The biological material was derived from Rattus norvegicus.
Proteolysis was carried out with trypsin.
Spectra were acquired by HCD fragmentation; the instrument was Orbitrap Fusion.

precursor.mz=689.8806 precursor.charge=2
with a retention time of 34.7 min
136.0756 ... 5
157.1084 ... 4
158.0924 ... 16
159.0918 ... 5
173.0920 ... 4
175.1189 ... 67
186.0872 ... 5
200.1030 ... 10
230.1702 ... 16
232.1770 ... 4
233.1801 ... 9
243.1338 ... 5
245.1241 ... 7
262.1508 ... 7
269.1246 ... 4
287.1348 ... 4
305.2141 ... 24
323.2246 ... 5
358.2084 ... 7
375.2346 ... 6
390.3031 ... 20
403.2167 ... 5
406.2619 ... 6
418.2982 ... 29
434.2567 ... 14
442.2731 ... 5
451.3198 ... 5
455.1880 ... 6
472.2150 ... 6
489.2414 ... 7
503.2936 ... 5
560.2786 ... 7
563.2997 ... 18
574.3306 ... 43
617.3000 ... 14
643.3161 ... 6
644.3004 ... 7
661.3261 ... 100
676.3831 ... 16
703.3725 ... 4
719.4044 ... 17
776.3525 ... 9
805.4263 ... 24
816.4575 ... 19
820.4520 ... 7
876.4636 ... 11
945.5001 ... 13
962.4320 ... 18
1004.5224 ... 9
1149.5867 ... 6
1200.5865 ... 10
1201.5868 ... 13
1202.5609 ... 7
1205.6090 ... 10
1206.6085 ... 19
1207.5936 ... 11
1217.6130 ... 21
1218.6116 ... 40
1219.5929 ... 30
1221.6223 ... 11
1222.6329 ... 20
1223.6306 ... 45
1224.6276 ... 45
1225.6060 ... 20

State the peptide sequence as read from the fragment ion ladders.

For precursor m/z 689.8806 and charge 2+: neutral mass 1377.747 Da.

We read the y series from the C-terminus, starting from water plus a proton (19.018):
y1 175.1189: +156.1011 = R
y2 262.1508: +87.0319 = S
y3 375.2346: +113.0838 = L/I
y4 503.2936: +128.0590 = Q
y5 574.3306: +71.0370 = A
y6 703.3725: +129.0419 = E
y7 816.4575: +113.0850 = L/I
y8 945.5001: +129.0426 = E
Final y -> MH+: 433.25 = E with the terminal +304.21

Take a proton (1.007) as the start and read the b series from the N-terminus:
b1 434.2567: +433.2494 = E with the terminal +304.21
b2 563.2997: +129.0430 = E
b3 676.3831: +113.0834 = L/I
b4 805.4263: +129.0432 = E
b5 876.4636: +71.0373 = A
b6 1004.5224: +128.0588 = Q
Subtracting water and the last b ion from MH+: 356.22 = an unresolved gap

(tmtpro)-EELEAQLSR matches; calculated mass 1377.742 Da. The mass differences alone cannot distinguish L from I.

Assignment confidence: very high, 99%
Fragment annotation:
y1-H2O 157.11
y1-NH3 158.09
y1 175.12
y2-NH3 245.12
y2 262.15
intact tag 305.21
y3-NH3 358.21
y3 375.23
a1 406.26
b1 434.26
y4 503.29
b2 563.30
y5 574.33
b3 676.38
y6 703.37
b4 805.43
y7 816.46
b5 876.46
y8 945.50
b6 1004.52